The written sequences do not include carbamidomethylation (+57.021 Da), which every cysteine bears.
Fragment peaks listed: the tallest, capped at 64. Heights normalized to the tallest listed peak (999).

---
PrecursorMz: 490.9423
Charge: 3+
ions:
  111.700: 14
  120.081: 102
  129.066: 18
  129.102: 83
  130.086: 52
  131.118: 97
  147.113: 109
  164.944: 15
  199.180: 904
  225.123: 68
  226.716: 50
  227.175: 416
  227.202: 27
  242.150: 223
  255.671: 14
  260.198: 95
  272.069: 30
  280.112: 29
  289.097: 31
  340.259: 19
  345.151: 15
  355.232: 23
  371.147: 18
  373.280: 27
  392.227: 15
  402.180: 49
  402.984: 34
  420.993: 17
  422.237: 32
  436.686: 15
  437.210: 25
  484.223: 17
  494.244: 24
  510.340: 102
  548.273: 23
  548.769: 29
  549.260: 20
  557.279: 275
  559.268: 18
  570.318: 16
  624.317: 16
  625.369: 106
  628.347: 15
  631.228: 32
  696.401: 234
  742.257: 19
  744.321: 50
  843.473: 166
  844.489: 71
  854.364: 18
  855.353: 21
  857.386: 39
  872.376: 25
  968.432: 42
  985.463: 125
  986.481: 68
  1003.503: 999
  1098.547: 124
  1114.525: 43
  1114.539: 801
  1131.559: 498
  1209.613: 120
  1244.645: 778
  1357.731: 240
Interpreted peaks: 120.081 = F immonium, 129.102 = y1-H2O, 130.086 = y1-NH3, 147.113 = y1, 199.180 = a2, 227.175 = b2, 242.150 = internal IQ, 255.671 = y4^2, 260.198 = y2, 289.097 = internal QC, 340.259 = b3, 355.232 = internal LIQ, 373.280 = y3, 402.180 = internal IQC, 422.237 = y7^2, 510.340 = y4, 557.279 = y9-H2O^2, 625.369 = y5, 628.347 = b5, 696.401 = y6, 843.473 = y7, 986.481 = y8-NH3, 1003.503 = y8, 1098.547 = b9, 1114.539 = y9-NH3, 1131.559 = y9, 1244.645 = y10, 1357.731 = y11
Shortlist:
#1 LLIQCFADHILK | 99%
Modified residues: only the fixed ones; Calculated mass: 1469.8065 Da; Share of listed intensity explained: 84%; Bonds covered: 11 of 11; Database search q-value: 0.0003; Protein: Ferrochelatase, mitochondrial (FECH, P22830); Residues: 232-243; Taxon: Homo sapiens; Specificity: one end was not made by the enzyme; Order not shown by the fragments: none

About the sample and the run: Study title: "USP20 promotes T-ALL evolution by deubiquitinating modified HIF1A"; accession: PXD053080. Sample species: Homo sapiens. Recorded for this sample: material: cell lysate immunoprecipitate; genotype: USP20-Flag overexpression; treatment: anti-Flag (USP20-Flag) pull-down. Enzymatic digestion was performed using trypsin. The instrument was Orbitrap Exploris 480. Multiply charged fragments may be listed at their singly charged m/z, since the data were charge-deconvoluted.